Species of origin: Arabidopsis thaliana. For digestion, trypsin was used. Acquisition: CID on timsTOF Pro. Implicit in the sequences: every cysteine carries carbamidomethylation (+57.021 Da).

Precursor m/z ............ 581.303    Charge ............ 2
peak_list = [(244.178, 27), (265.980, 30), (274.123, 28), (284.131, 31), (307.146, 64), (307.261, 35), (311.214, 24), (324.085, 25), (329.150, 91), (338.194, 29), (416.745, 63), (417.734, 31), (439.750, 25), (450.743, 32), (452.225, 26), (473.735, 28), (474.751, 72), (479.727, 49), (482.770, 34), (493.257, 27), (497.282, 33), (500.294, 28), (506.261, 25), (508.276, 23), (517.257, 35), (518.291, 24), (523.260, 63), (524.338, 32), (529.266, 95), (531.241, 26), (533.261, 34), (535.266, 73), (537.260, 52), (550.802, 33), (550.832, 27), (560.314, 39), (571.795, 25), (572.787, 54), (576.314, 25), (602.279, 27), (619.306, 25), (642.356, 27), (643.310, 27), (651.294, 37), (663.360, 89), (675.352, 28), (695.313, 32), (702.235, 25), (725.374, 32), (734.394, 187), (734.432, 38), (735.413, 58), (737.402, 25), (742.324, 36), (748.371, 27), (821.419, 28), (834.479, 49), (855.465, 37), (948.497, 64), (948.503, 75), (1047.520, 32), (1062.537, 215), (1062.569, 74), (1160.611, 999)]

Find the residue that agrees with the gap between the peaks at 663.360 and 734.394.
The residue matching the gap of 71.034 is alanine (A), residue mass 71.037.

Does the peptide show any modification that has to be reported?
No.

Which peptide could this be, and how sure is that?
VNDVAKDICK (99%)

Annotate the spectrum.
307.146,y2
329.150,b3
474.751,y8++
517.257,y4-H2O
523.260,y9-NH3++
535.266,y4
572.787,parent-NH3++
663.360,y5
734.394,y6
855.465,b8
948.497,y8
1062.537,y9

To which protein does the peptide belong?
Trifunctional UDP-glucose 4,6-dehydratase/UDP-4-keto-6-deoxy-D-glucose 3,5-epimerase/UDP-4-keto-L-rhamnose-reductase RHM1 (RHM1, Q9SYM5), residues 258 to 267.